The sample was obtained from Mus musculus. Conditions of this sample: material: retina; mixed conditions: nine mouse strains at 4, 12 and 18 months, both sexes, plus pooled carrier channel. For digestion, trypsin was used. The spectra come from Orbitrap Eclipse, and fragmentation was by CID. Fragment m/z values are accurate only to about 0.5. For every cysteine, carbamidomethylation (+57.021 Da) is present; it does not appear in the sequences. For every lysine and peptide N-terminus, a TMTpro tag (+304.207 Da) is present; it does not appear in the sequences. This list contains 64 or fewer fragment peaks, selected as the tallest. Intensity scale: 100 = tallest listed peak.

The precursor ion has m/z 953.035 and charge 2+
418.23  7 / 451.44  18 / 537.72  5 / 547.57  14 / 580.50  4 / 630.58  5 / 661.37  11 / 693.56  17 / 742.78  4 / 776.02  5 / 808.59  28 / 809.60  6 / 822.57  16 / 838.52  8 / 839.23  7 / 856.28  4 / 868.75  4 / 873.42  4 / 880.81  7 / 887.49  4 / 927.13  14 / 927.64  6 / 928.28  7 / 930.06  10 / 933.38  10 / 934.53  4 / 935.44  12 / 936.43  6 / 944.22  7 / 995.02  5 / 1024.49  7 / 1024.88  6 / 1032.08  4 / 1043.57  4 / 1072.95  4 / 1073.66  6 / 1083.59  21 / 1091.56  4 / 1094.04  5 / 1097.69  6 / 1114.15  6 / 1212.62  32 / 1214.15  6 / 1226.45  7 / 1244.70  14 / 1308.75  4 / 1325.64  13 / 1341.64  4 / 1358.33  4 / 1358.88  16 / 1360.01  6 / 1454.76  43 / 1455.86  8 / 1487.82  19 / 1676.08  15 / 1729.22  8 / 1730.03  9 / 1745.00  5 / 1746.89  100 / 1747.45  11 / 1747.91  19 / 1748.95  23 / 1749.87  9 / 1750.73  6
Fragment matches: 418.23: b1, 451.44: y1, 547.57: b2, 580.50: y2, 661.37: b3, 693.56: y3, 808.59: b4, 809.60: b4 isotope, 822.57: y4, 927.64: a5, 944.22: prec-H2O++, 1083.59: b6, 1097.69: y6, 1212.62: b7, 1244.70: y7, 1308.75: b8-NH3, 1325.64: b8, 1341.64: y8-NH3, 1358.88: y8, 1360.01: y8 isotope, 1454.76: b9, 1455.86: b9 isotope, 1487.82: y9
Best hit: LENFFQELEK
Confidence in the match: 99%
Calculated monoisotopic mass: 1904.0541 Da
Explained intensity: 45%
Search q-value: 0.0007
Species: Mus musculus
Peptide ends: one end was not made by the enzyme